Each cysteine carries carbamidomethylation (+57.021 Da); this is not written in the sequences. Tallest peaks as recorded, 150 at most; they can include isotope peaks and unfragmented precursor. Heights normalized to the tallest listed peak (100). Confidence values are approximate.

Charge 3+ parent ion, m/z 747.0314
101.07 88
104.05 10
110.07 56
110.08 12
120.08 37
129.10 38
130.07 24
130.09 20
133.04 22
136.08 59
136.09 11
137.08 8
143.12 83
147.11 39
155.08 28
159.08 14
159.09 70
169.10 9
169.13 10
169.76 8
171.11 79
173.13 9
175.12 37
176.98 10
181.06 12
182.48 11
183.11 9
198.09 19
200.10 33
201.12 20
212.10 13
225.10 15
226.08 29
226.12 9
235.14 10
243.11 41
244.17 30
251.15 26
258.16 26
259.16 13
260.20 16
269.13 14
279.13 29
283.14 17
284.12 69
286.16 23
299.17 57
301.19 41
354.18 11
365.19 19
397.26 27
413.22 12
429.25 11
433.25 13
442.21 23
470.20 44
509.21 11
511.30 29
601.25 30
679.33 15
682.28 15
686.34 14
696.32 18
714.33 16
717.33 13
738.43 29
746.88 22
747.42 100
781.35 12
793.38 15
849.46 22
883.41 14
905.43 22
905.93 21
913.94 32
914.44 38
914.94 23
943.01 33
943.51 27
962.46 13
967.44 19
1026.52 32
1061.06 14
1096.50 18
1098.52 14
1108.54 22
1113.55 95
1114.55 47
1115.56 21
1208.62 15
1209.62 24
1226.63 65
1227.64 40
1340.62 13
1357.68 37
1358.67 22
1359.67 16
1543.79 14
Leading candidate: VAQNPGEWMLSCQNLNHLK
Estimated confidence: confident, 99%
Next best: -
Modified residues: only the fixed ones | Formula: C96H151N29O29S2 | Bond coverage: 13 of 18 | From protein: Ceruloplasmin (LOC113918504, A0A6J2CL08) | Taxon: Zalophus californianus | Neutral mass: 2238.072 Da | Specificity: one end was not made by the enzyme | Residues whose order the peaks leave open: V1-A2, P5-E7, C12-Q13, N14-L15
Fragment matches:
101.07,Imm-Q
104.05,Imm-M
110.07,Imm-H
129.10,y1-H2O
130.09,y1-NH3
133.04,Imm-C(cam)
143.12,a2
147.11,y1
155.08,int(PG)
159.09,Imm-W
171.11,b2
173.13,int(LS-CO)
183.11,int(LS-H2O)
200.10,int(AQ)
201.12,int(LS)
212.10,int(NP)
243.11,int(QN)
251.15,int(HL)
260.20,y2
284.12,int(PGE)
299.17,b3
365.19,int(LNH)
397.26,y3
413.22,b4
470.20,int(PGEW)
511.30,y4
601.25,int(PGEWM)
679.33,y11 2+
696.32,b7
714.33,int(PGEWML)
738.43,y6
849.46,y7-NH3
905.43,y15-NH3 2+
905.93,y15-NH3 2+ 13C
913.94,y15 2+
914.44,y15 2+ 13C
914.94,y15 2+ 13C2
962.46,y16-NH3 2+
1026.52,y8
1113.55,y9
1114.55,y9 13C
1115.56,y9 13C2
1208.62,y10-H2O
1209.62,y10-NH3
1226.63,y10
1227.64,y10 13C
1357.68,y11

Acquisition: Sample from Zalophus californianus. Experimental condition: material: plasma, undepleted. Proteins were digested with trypsin. Spectrometer: Orbitrap Fusion Lumos.